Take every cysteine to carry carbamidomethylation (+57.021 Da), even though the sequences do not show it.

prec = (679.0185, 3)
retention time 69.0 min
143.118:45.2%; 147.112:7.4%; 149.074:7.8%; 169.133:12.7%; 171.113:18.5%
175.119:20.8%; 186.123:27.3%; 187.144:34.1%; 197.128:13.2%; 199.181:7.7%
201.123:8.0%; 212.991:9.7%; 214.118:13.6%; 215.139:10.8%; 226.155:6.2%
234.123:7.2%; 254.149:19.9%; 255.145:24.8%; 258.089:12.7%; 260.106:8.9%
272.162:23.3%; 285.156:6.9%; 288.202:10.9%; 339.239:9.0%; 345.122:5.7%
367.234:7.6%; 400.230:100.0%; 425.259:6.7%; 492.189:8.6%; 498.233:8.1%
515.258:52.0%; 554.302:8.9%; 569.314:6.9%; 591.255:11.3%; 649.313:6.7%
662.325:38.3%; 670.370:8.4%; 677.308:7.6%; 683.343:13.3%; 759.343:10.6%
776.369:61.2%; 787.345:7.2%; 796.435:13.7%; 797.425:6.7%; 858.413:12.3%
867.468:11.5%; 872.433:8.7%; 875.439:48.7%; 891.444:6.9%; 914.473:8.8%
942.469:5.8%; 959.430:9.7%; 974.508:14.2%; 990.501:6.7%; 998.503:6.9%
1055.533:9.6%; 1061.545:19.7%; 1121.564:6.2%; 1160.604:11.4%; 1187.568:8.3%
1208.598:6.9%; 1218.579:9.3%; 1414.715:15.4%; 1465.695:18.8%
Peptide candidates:
1. GLTIGKPCSFVVNFN[+0.9840]GAPR [high]
Modifications: deamidation on N15 | Monoisotopic mass: 2034.0357 Da | Explained intensity: 71% | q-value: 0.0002 | Protein match: Uncharacterized protein (DPMN_118122, A0A9D4JN80) | Protein positions: 3539-3557 | Measured neutral mass: 2034.034 Da | Order not shown by the fragments: G1-L2, I4-K6, P7-C8, G16-P18
Explained peaks:
143.118:45.2% a2; 147.112:7.4% ?; 149.074:7.8% ?; 169.133:12.7% ?; 171.113:18.5% b2
175.119:20.8% y1; 186.123:27.3% int. GK; 187.144:34.1% int. LT-CO; 197.128:13.2% int. LT-H2O; 199.181:7.7% ?
201.123:8.0% ?; 212.991:9.7% ?; 214.118:13.6% int. VN; 215.139:10.8% int. LT; 226.155:6.2% int. KP
234.123:7.2% ?; 254.149:19.9% b3-H2O; 255.145:24.8% y2-NH3; 258.089:12.7% int. PC; 260.106:8.9% ?
272.162:23.3% b3; 285.156:6.9% ?; 288.202:10.9% ?; 339.239:9.0% ?; 345.122:5.7% int. PCS
367.234:7.6% b4-H2O; 400.230:100.0% y4; 425.259:6.7% ?; 492.189:8.6% int. PCSF; 498.233:8.1% y5-NH3
515.258:52.0% y5; 554.302:8.9% ?; 569.314:6.9% ?; 591.255:11.3% ?; 649.313:6.7% ?
662.325:38.3% y6; 670.370:8.4% ?; 677.308:7.6% ?; 683.343:13.3% ?; 759.343:10.6% y7-NH3
776.369:61.2% y7; 787.345:7.2% ?; 796.435:13.7% ?; 797.425:6.7% ?; 858.413:12.3% y8-NH3
867.468:11.5% ?; 872.433:8.7% ?; 875.439:48.7% y8; 891.444:6.9% ?; 914.473:8.8% b9
942.469:5.8% ?; 959.430:9.7% ?; 974.508:14.2% y9; 990.501:6.7% ?; 998.503:6.9% ?
1055.533:9.6% ?; 1061.545:19.7% b10; 1121.564:6.2% y10; 1160.604:11.4% b11; 1187.568:8.3% ?
1208.598:6.9% y11; 1218.579:9.3% ?; 1414.715:15.4% ?; 1465.695:18.8% y13

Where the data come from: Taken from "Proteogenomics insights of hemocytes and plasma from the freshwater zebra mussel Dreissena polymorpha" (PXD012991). organism=Dreissena polymorpha. Proteins were digested with trypsin. Measured on Q Exactive.